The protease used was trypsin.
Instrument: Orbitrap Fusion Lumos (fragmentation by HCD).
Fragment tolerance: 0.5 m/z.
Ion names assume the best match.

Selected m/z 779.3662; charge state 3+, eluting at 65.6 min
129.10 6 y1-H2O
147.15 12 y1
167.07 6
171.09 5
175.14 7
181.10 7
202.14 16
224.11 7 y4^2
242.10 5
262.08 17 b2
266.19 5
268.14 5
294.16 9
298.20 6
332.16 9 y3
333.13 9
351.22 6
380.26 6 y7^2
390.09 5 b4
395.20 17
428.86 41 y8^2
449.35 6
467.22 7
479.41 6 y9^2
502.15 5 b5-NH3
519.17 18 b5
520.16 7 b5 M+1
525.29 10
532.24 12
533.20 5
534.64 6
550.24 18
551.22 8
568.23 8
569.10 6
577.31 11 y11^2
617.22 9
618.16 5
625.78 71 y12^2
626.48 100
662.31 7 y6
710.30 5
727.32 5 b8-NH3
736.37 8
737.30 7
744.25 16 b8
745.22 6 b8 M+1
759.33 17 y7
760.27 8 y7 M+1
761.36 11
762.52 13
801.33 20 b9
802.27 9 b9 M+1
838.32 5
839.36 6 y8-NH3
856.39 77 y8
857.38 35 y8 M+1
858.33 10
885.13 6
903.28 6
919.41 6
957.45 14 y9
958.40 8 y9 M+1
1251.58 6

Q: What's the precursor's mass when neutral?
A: Result 2335.077 Da; calc: (m/z − 1.00728) × 3.

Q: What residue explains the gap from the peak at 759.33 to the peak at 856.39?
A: A residue mass of 97.05, that of proline (P), matches the observed gap of 97.06.

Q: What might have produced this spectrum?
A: NM[Oxidation]AGEPGAGPSTPPVTPPSQDGQK 0.99

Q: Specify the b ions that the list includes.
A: b2, b4, b5, b8 and b9.

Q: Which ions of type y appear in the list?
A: y1, y3, y4, y6, y7, y8, y9, y11 and y12.

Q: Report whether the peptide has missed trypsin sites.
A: Zero.

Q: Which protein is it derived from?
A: piRNA-mediated silencing protein C19orf84 homolog (Gm52993, H3BKT1), residues 149 to 172.